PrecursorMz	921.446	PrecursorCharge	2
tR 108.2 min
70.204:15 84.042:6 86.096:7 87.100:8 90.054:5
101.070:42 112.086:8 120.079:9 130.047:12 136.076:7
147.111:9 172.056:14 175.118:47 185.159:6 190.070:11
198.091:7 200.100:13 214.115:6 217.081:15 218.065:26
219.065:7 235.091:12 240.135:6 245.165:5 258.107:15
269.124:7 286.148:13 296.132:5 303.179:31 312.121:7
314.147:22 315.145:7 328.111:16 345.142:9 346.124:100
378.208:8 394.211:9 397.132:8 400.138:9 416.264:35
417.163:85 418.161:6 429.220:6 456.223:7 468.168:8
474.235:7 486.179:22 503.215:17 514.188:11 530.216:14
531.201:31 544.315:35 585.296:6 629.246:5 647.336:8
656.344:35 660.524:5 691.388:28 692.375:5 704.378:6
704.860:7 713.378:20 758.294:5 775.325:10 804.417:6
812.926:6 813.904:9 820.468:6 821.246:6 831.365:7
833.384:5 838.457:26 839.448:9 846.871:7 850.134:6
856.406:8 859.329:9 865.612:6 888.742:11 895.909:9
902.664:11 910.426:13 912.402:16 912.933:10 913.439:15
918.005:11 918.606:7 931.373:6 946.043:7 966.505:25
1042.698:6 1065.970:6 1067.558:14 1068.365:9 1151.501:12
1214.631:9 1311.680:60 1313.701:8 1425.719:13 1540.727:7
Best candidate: SEQ[Deamidated]ANPFTQFFQLQR (prob. 95%)
Formula: C83H120N22O26
Calculated monoisotopic mass: 1840.8744 Da
Matched intensity: 56%
Bonds covered: 13 of 14
Taxon: Haloferax mediterranei
Neutral mass: 1840.877 Da
Stretches of unproven order: S1-E2
Peaks accounted for: 86.096 imm L/I; 101.070 imm Q; 112.086 imm R-NH3; 120.079 imm F; 175.118 y1; 217.081 b2; 286.148 y2-NH3; 303.179 y2; 328.111 b3-H2O; 346.124 b3; 400.138 b4-NH3; 416.264 y3; 417.163 b4; 474.235 internal PFTQ; 531.201 b5; 544.315 y4; 647.336 y10-H2O^2; 656.344 y10^2; 691.388 y5; 704.860 y11-NH3^2; 713.378 y11^2; 758.294 b7-NH3; 775.325 b7; 838.457 y6; 912.933 precursor-NH3^2; 913.439 precursor-NH3^2 13C; 966.505 y7; 1067.558 y8; 1151.501 b10; 1214.631 y9; 1311.680 y10; 1425.719 y11

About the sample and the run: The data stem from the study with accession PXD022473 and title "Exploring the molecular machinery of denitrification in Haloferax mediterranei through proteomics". Taxonomy: Haloferax mediterranei ATCC 33500. Conditions of this sample: strain: R-4 (ATCC 33500); material: membrane fraction (detergent micelles); genotype: wild type; treatment: anaerobic with 50 mM nitrate (denitrifying); time: 6 days anaerobic incubation; medium: 20% salt water with 0.5% yeast extract; extract: Triton X-100 solubilised membrane proteins; method: reversed-phase peptide LC, positive ESI QTOF, Auto MS/MS. Proteolytic enzyme: trypsin. The peptide ions were fragmented by CID.